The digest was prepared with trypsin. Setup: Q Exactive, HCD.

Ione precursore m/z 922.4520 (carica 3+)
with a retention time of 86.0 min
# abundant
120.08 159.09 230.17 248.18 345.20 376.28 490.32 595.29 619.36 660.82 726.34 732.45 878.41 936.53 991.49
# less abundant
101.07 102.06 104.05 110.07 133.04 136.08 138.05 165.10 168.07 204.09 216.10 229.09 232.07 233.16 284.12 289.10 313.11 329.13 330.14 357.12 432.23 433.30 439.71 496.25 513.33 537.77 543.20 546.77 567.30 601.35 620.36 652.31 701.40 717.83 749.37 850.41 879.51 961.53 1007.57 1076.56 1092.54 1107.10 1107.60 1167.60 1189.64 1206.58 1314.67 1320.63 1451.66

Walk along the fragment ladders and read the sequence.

The uncharged mass of the precursor at m/z 922.4520 (3+) is 2764.334 Da.

y series | from C-terminus | start H2O + H+ (19.018):
y1 376.28: +357.26 = K(+229.16)
y2 433.30: +57.02 = G
y3 490.32: +57.02 = G
y4 619.36: +129.04 = E
y5 732.45: +113.09 = L/I
y6 879.51: +147.06 = F
y7 936.53: +57.02 = G
y8 1007.57: +71.04 = A
y9 1167.60: +160.03 = C(+57.02)
y10 1314.67: +147.07 = F
Spacing between the final y ion and MH+: 1450.67 = a gap, left open

The b series goes from the N-terminus, and its starting value is a proton (1.007):
b1 345.20: +344.19 = possibly D, after taking off the terminal +229.16
b2 432.23: +87.03 = S
b3 595.29: +163.06 = Y
b5 749.37: +154.08 = a mass that would fit G + P
b6 878.41: +129.04 = E
b7 991.49: +113.08 = L/I
b8 1092.54: +101.05 = T
b9 1206.58: +114.04 = N
b10 1320.63: +114.05 = N
b11 1451.66: +131.03 = M

These steps get as far as <gap 344.19>SY<gap 154.08>ELTNNMFC[+57.0215]AGFLEGGK[+229.1629], leaving the gaps open. Any L could be I.

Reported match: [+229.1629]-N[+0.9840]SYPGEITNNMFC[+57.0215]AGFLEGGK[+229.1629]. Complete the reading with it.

The gap of 344.19 is [+229.1629]-N[+0.9840], calculated 344.190.
The gap of 154.08 is PG, calculated 154.074.
Its calculated mass is 2764.324 Da, and the precursor gives 2764.334.

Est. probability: 99%
Assignments:
490.32	y3+
619.36	y4+
595.29	b3+
230.17	tag ion
878.41	b6+
345.20	b1+
120.08	Imm-F
376.28	y1+
732.45	y5+
936.53	y7+
991.49	b7+
433.30	y2+
1167.60	y9+
289.10	int C[+57.0215]AG
432.23	b2+
1007.57	y8+
567.30	a3+
284.12	int PGE
879.51	y6+
1314.67	y10+
1092.54	b8+
330.14	int TNN
229.09	int NN
1320.63	b10+
133.04	Imm-C(cam)
104.05	Imm-M
601.35	y4-H2O+
749.37	b5+
216.10	int TN
102.06	Imm-E
136.08	Imm-Y
232.07	int C[+57.0215]A
1206.58	b9+
1451.66	b11+
850.41	a6+